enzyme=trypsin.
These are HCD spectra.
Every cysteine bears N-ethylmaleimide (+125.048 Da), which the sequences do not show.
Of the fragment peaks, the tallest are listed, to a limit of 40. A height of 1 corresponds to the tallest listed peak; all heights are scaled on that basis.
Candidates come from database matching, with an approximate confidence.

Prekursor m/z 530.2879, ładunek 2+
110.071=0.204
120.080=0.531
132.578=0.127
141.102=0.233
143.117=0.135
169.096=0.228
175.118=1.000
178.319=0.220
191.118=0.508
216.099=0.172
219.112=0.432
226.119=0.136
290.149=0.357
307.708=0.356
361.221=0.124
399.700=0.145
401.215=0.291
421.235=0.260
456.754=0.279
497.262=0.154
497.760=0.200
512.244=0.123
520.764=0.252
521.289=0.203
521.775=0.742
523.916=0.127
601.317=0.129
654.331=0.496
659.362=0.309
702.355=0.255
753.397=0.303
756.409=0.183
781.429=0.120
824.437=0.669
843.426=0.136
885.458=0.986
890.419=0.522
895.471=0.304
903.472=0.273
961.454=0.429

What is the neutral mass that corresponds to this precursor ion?
It is 1058.561 Da, since (m/z − 1.00728) × 2 gives that value.

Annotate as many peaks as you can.
120.08 = imm F, 175.12 = y1, 191.12 = a2, 219.11 = b2, 290.15 = b3, 401.22 = y3, 421.24 = y7²⁺, 456.75 = y8²⁺, 521.78 = p-NH3²⁺, 654.33 = y5-NH3, 659.36 = b6, 753.40 = y6-NH3, 756.41 = b7, 824.44 = y7-NH3, 885.46 = b8, 895.47 = y8-NH3

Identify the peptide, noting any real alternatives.
FAAVNRPER, secure, 99%